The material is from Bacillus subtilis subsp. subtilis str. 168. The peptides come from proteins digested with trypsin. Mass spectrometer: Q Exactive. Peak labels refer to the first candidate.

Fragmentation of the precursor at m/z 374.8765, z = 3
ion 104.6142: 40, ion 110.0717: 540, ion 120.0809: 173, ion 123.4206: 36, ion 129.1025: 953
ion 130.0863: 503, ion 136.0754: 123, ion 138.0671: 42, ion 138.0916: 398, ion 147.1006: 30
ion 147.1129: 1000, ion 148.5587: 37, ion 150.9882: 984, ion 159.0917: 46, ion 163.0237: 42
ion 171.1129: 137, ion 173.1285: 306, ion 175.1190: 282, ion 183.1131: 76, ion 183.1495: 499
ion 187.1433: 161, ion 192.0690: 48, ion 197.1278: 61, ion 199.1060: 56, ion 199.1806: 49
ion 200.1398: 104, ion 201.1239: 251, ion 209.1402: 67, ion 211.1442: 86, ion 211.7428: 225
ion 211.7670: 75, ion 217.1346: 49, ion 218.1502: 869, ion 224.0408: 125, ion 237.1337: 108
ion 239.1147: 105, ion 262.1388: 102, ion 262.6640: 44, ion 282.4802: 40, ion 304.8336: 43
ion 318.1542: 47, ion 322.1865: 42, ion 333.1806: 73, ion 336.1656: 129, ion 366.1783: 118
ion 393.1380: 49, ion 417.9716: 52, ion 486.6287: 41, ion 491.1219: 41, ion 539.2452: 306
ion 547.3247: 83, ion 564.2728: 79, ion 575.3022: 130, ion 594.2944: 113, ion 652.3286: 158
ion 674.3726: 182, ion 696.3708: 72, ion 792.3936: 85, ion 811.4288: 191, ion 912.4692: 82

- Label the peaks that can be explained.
  110.0717 is imm. H; 129.1025 is y1-H2O; 130.0863 is y1-NH3; 147.1129 is y1; 171.1129 is int. PT-CO; 183.1495 is a2; 199.1060 is int. PT; 200.1398 is y2-H2O; 201.1239 is y2-NH3; 209.1402 is int. HV-CO; 211.1442 is b2; 218.1502 is y2; 237.1337 is int. HV; 239.1147 is int. TH; 304.8336 is y8+++; 318.1542 is int. PTH-H2O; 333.1806 is y3; 336.1656 is int. PTH; 366.1783 is int. HVE; 575.3022 is y5; 674.3726 is y6; 811.4288 is y7; 912.4692 is y8

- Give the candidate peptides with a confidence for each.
  #1 LPTHVEIDAK [firm]